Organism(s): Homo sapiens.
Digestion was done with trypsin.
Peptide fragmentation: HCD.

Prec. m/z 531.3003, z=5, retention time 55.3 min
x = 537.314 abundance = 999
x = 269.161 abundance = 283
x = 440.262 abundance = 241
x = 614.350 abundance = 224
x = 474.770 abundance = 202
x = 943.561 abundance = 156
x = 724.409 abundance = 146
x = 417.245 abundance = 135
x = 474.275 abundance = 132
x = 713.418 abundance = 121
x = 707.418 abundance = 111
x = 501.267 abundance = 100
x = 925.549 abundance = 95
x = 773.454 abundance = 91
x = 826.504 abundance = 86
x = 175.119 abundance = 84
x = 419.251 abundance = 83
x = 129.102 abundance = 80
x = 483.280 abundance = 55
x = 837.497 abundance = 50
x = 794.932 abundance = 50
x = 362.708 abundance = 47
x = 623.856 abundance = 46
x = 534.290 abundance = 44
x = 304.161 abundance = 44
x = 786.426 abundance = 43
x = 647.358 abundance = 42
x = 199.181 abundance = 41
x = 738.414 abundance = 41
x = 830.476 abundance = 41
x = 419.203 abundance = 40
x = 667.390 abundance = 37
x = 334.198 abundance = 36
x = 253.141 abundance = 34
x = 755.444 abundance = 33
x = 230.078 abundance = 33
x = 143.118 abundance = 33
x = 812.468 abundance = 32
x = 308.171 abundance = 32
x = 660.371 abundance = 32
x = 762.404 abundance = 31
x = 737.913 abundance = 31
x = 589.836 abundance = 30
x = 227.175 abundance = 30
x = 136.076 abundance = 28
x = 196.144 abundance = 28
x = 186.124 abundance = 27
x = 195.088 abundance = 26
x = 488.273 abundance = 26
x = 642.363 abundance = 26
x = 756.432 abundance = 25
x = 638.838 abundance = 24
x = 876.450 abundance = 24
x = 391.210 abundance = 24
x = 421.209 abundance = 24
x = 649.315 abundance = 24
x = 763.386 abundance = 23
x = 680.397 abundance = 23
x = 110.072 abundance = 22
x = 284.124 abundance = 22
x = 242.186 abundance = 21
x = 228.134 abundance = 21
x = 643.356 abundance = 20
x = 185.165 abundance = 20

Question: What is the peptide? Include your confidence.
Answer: KGISDLVLKEYLDNVQLGHILER [99%]

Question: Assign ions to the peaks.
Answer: 110.072 is immonium H, 136.076 is immonium Y, 175.119 is y1, 186.124 is b2, 195.088 is int GH, 199.181 is int IL-CO, 227.175 is int IL, 228.134 is int VQ, 230.078 is int DN, 242.186 is int LK, 304.161 is y2, 308.171 is int LGH, 334.198 is y5++, 362.708 is y6++, 417.245 is y3, 419.251 is y7++, 421.209 is int KEY, 474.275 is y8-H2O++, 474.770 is y8-NH3++, 483.280 is y8++, 501.267 is b5, 534.290 is int LKEY, 589.836 is y10++, 614.350 is b6, 623.856 is b11++, 638.838 is y11-NH3++, 667.390 is y5, 680.397 is b12++, 713.418 is b7, 724.409 is y6, 737.913 is b13++, 738.414 is b13++ iso1, 786.426 is b14-NH3++, 794.932 is b14++, 826.504 is b8, 837.497 is y7

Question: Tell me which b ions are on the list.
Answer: b2, b5, b6, b7, b8, b11, b12, b13 and b14.

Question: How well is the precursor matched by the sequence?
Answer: Computed m/z 531.3002, giving +0.2 ppm error.

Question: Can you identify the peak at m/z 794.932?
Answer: That's b14++ at m/z 794.932, in other words the first 14 residues (KGISDLVLKEYLDN), charge 2+.

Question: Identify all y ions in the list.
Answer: y1, y2, y3, y5, y6, y7, y8 and y10.